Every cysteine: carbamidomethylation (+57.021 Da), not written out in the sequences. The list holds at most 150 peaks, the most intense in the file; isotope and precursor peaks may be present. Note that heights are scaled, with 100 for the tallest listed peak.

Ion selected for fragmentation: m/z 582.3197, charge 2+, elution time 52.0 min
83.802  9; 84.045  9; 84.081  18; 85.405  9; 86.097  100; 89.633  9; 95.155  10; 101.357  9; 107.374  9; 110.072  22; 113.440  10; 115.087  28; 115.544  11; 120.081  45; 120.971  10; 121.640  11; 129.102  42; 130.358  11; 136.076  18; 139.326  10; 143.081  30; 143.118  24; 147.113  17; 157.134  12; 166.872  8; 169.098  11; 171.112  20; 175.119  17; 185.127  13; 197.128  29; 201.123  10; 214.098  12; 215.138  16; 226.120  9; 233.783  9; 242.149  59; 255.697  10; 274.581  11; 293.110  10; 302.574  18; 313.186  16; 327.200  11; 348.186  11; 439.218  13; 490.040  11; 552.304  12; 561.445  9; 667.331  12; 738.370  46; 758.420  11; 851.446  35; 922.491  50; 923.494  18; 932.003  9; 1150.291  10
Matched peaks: [(147.113, "y1 +K"), (439.218, "y3 +YE"), (552.304, "y4 +L"), (667.331, "y5 +D"), (738.370, "y6 +A"), (851.446, "y7 +L"), (922.491, "y8 +A"), (143.081, "b2 +AA"), (242.149, "b3 +V"), (313.186, "b4 +A"), (129.102, "y1-H2O"), (115.087, "a2"), (143.118, "internal-AV-CO"), (157.134, "internal-AL-CO"), (171.112, "internal-AV"), (185.127, "internal-AL"), (293.110, "internal-YE"), (84.045, "Imm-E-H2O"), (84.081, "Imm-K-NH3"), (86.097, "Imm-L/I"), (136.076, "Imm-Y"), (923.494, "y8 M+1")]
Peptide call: AAVALADLYEK
P(correct): 99%
Formula: C53H86N12O17
Theoretical neutral mass: 1162.6234 Da
Precursor error: +1.3 ppm
Intensity explained: 59%
Taxon: Aspergillus brasiliensis
Residues the ladder does not order: Y9-E10

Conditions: The biological material was derived from Aspergillus brasiliensis CBS 101740. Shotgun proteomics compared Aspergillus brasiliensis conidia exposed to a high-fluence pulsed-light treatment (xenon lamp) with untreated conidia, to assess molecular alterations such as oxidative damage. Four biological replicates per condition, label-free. Sample conditions: strain: CBS 101740; material: conidia; treatment: untreated control; dose: 0 J/cm2. Digestion enzyme: trypsin. The measurements were made on Q Exactive HF.